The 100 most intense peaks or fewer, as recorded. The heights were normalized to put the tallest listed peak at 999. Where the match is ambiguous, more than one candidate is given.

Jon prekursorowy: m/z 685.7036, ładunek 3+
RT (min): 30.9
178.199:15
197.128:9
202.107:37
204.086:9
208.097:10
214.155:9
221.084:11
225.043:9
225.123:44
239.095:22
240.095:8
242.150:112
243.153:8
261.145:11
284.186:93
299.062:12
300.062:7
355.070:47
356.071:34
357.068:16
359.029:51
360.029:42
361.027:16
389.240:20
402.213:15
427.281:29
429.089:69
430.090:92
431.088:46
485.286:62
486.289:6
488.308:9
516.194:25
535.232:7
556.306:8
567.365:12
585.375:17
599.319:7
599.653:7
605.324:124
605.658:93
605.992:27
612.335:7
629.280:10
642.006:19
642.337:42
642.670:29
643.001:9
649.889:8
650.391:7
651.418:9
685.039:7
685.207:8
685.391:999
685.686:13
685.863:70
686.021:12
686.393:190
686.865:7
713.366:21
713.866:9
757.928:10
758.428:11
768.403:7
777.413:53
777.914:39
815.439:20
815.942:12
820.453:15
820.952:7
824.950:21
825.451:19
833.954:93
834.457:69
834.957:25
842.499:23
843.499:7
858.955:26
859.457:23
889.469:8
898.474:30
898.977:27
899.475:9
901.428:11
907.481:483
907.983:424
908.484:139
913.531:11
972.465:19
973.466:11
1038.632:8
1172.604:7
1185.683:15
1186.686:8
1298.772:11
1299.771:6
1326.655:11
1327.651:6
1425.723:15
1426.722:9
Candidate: IQPSDTDLGSKAPKEVKIE (0.99)
Calculated mass: 2054.0895 Da; Precursor error: -0.3 ppm; Backbone bonds with an ion: 11 of 18; Observed mass: 2054.089 Da
Peak assignments: 907.48 (y17^2+), 907.98 (y17^2+ 13C), 908.48 (y17^2+ 13C2), 605.32 (y17^3+), 242.15 (b2), 605.66 (y17^3+ 13C), 225.12 (b2-17), 898.47 (y17-18^2+), 605.99 (y17^3+ 13C2), 898.98 (y17-18^2+ 13C), 858.96 (y16^2+), 516.19 (PSDTD internal), 859.46 (y16^2+ 13C), 842.50 (y7), 815.44 (y15^2+), 389.24 (y3), 1185.68 (y11), 815.94 (y15^2+ 13C), 758.43 (y14^2+ 13C), 1298.77 (y12), 261.15 (y2), 913.53 (y8), 757.93 (y14^2+), 629.28 (PSDTDL internal), 214.16 (a2), 488.31 (y4), 899.48 (y17-18^2+ 13C2), 889.47 (b17-17^2+), 1186.69 (y11 13C), 649.89 (y12^2+), 243.15 (b2 13C), 650.39 (y12^2+ 13C), 843.50 (y7 13C), 1299.77 (y12 13C)

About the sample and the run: Source species: Physcomitrium patens. Endogenous peptide extraction as described previously; LC-MS/MS on a Q Exactive HF. Recorded for this sample: material: gametophore; extract: endogenous peptides. Measurement was carried out with no protease digestion. Mass spectrometer Q Exactive HF, fragmentation HCD.